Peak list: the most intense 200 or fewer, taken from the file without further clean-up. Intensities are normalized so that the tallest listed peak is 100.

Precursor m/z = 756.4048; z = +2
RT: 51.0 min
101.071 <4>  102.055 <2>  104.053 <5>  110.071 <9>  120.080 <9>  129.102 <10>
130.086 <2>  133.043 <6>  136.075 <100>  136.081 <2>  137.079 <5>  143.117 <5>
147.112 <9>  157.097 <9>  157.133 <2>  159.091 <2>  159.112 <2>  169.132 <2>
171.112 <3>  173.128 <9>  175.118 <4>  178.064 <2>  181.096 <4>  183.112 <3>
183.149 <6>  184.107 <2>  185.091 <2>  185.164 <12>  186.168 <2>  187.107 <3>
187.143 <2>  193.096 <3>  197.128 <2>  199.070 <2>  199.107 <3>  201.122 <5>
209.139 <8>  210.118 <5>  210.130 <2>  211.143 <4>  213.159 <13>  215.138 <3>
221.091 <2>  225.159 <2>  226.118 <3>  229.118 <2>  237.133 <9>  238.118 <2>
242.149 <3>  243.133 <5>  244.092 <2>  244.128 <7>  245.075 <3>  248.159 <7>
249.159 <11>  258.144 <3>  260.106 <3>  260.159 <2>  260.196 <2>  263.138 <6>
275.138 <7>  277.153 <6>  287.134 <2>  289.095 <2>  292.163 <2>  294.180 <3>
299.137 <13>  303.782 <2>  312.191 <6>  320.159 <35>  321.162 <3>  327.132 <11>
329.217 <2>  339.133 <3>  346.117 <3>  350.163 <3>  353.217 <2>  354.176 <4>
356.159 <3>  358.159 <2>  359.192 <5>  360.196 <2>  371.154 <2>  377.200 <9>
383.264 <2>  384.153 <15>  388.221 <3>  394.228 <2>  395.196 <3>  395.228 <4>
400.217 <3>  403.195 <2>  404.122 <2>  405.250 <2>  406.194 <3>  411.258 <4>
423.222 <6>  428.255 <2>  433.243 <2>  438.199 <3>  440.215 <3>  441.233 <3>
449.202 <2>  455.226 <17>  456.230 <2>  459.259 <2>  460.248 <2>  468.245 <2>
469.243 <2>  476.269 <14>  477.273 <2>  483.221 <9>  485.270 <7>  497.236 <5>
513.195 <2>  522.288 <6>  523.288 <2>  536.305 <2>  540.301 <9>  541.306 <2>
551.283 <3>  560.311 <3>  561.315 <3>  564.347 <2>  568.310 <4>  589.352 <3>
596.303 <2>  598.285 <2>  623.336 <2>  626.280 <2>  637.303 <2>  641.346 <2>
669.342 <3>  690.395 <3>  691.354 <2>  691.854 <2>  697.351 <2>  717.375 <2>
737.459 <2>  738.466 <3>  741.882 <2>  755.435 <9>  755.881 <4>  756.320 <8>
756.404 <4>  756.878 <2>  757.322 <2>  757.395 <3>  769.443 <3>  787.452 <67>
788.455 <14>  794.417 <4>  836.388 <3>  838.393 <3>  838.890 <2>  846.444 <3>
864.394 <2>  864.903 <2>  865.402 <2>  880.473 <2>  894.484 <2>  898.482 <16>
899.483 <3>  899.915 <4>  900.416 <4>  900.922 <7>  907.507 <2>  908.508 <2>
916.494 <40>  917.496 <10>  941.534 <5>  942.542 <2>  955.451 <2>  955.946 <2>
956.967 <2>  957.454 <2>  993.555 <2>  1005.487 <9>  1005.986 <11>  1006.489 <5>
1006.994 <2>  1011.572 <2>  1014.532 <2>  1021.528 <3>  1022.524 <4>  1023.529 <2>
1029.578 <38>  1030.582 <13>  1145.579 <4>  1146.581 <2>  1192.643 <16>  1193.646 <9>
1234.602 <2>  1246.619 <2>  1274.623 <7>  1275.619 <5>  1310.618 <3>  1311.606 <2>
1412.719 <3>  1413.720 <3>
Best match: VGYYIEPTIVETK 99%
Elemental formula: C71H110N14O22
Monoisotopic mass: 1510.7919 Da
Mass error: +2.1 ppm
Explained intensity: 61%
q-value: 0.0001
Observed mass: 1510.795 Da
Fragment assignments: [(147.112, "y1"), (248.159, "y2"), (377.200, "y3"), (476.269, "y4"), (589.352, "y5"), (690.395, "y6"), (787.452, "y7"), (394.228, "y7^2"), (916.494, "y8"), (1029.578, "y9"), (1192.643, "y10"), (1412.719, "y12"), (157.097, "b2"), (320.159, "b3"), (483.221, "b4"), (596.303, "b5"), (130.086, "y1-17"), (359.192, "y3-18"), (769.443, "y7-18"), (898.482, "y8-18"), (1011.572, "y9-18"), (1246.619, "b11-18"), (129.102, "a2"), (292.163, "a3"), (455.226, "a4"), (568.310, "a5"), (756.404, "p^2"), (171.112, "int PT-28"), (181.096, "int PT-18"), (185.164, "int IV-28"), (187.143, "int TI-28"), (193.096, "int GY-28"), (197.128, "int TI-18"), (199.107, "int PT"), (201.122, "int VE-28"), (213.159, "int IV"), (215.138, "int TI"), (221.091, "int GY"), (229.118, "int VE"), (243.133, "int IE"), (249.159, "int YI-28"), (277.153, "int YI"), (294.180, "int PTI-18"), (299.137, "int YY-28"), (312.191, "int PTI"), (327.132, "int YY"), (384.153, "int GYY"), (406.194, "int YIE"), (411.258, "int PTIV"), (440.215, "int YYI"), (441.233, "int IEPT"), (497.236, "int GYYI"), (540.301, "int PTIVE"), (641.346, "int PTIVET"), (102.055, "imm(E)"), (136.075, "imm(Y)"), (137.079, "imm(Y) M+1"), (186.168, "int IV-28 M+1"), (321.162, "b3 M+1"), (360.196, "y3-18 M+1"), (456.230, "a4 M+1"), (477.273, "y4 M+1"), (541.306, "int PTIVE M+1"), (788.455, "y7 M+1"), (899.483, "y8-18 M+1"), (917.496, "y8 M+1"), (1030.582, "y9 M+1"), (1193.646, "y10 M+1"), (1413.720, "y12 M+1")]

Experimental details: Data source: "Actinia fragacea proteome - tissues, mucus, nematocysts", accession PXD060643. The sample under study is from Actinia fragacea. Conditions of this sample: extract: SDT buffer protein extract, trypsin digest. For digestion, trypsin was used. How were the spectra acquired? On Q Exactive HF, using HCD.